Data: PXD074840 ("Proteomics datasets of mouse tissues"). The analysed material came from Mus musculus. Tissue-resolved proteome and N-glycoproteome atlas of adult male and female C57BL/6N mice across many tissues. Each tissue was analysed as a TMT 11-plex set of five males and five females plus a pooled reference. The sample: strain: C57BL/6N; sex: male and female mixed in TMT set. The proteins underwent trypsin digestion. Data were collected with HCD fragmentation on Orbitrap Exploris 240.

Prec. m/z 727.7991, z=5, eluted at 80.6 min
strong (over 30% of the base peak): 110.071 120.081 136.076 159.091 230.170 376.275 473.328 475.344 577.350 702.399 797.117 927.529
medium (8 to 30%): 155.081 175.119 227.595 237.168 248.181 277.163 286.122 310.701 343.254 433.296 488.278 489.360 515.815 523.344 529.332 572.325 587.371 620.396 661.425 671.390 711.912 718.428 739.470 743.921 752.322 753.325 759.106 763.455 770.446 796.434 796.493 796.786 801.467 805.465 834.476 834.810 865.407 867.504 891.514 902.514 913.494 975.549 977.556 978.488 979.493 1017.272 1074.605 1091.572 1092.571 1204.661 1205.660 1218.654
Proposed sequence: MSVGDK[TMT6plex]DK[TMT6plex]GVDVIIEMLANENLSNDLK[TMT6plex]
Confidence: 60%
Annotated peaks:
m/z 230.17: intact tag
m/z 376.28: y1
m/z 489.36: y2
m/z 572.33: y8-H2O++
m/z 587.37: y3-NH3
m/z 718.43: y4
m/z 805.47: y5